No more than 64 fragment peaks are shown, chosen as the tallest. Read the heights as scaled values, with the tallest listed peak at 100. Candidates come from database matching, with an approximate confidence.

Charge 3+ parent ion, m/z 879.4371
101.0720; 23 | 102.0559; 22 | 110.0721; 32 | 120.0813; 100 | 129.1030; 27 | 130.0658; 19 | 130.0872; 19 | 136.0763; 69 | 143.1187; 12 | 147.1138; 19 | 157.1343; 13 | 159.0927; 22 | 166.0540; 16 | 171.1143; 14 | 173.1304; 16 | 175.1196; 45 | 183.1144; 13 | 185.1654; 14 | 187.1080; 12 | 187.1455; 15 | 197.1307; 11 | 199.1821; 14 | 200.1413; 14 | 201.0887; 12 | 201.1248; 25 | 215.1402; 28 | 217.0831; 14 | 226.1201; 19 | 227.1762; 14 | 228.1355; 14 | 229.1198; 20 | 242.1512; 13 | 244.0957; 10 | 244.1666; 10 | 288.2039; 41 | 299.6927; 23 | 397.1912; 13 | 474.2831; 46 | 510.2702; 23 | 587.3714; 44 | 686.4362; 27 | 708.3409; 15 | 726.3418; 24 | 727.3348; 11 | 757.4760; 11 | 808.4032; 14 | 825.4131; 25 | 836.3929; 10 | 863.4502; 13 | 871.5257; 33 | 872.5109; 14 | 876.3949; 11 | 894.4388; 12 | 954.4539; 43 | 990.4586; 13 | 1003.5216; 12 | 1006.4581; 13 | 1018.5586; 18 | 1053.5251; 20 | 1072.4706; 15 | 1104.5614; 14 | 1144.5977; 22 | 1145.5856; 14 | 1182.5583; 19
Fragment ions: [(175.12, "y1 +R"), (288.20, "y2 +L"), (474.28, "y3 +W"), (587.37, "y4 +L"), (686.44, "y5 +V"), (757.48, "y6 +A"), (871.53, "y7 +N"), (1018.56, "y8 +M[Oxidation]"), (510.27, "b5"), (726.34, "b7 +SE"), (825.41, "b8 +V"), (954.45, "b9 +E"), (1053.53, "b10 +V"), (1182.56, "b11 +E"), (708.34, "b7-H2O"), (727.33, "b14-H2O++"), (143.12, "int. AV-CO"), (171.11, "int. AV"), (173.13, "int. LS-CO"), (183.11, "int. LS-H2O"), (201.12, "int. LS"), (217.08, "int. SE"), (229.12, "int. EV"), (102.06, "imm E"), (110.07, "imm H"), (120.08, "imm F"), (159.09, "imm W")]
Candidate sequences:
* STHALSEVEVESDSFM[Oxidation]NAVLWLR	confident, 99%
Mods: oxidation on M16
Chemical formula: C115H178N30O39S
Calculated monoisotopic mass: 2635.2588 Da
Error: +11.6 ppm
Share of listed intensity explained: 54%
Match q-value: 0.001
From protein: Acylamino-acid-releasing enzyme (APEH, P13798)
Location: 705-727
Taxon: Homo sapiens
Measured neutral mass: 2635.289 Da
Stretches of unproven order: S1-L5, S6-E7, S12-F15

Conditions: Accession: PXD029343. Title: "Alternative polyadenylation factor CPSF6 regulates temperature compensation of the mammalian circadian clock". Material from Homo sapiens was analysed. Sample conditions: strain: U-2 OS; material: cells. Protease used: trypsin. Fragmentation was carried out by HCD, with Q Exactive HF as the instrument.